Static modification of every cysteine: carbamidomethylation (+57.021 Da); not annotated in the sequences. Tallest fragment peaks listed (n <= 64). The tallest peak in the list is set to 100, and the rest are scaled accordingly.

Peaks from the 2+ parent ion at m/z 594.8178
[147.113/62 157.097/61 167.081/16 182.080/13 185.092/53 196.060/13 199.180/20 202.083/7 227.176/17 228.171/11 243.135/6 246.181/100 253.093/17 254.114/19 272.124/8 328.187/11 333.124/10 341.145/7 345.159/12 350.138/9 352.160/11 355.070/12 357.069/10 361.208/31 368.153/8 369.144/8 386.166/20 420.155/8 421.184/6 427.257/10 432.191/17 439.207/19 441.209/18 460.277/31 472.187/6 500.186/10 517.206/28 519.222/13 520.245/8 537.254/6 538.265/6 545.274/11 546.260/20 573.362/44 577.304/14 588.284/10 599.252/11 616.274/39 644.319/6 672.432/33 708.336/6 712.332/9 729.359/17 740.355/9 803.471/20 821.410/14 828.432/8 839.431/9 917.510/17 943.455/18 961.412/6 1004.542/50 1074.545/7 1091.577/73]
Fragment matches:
y1 +K	147.11
y2 +V	246.18
y3 +D	361.21
y4 +V	460.28
y5 +I	573.36
y6 +V	672.43
y7 +M	803.47
y8 +N	917.51
y9 +S	1004.54
y10 +S	1091.58
b2 +PS	185.09
b3 +S	272.12
b4 +N	386.17
b5 +M	517.21
b6 +V	616.27
b7 +I	729.36
b8 +V	828.43
b9 +D	943.46
y2-H2O	228.17
y10-NH3	1074.55
b2-H2O	167.08
b3-H2O	254.11
b4-H2O	368.15
b4-NH3	369.14
b5-NH3	500.19
b6-NH3	599.25
b7-NH3	712.33
a2	157.10
a6	588.28
int SN	202.08
int IVD	328.19
int SNM	333.12
int NMV	345.16
int SSNM	420.16
int VIVD	427.26
int SNMV	432.19
Top candidate: PSSNMVIVDVK, probability 99%
Theoretical neutral mass: 1187.6220 Da | Precursor mass error: -0.8 ppm | Explained intensity: 74% | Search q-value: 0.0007

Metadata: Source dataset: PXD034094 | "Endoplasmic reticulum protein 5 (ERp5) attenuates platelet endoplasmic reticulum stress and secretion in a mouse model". Organism(s): Mus musculus. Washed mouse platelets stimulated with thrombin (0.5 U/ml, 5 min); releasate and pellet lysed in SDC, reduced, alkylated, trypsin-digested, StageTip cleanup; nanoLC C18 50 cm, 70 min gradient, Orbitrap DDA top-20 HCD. The peptides come from proteins digested with trypsin. Peptides were fragmented with HCD and the spectra were recorded on Q Exactive HF.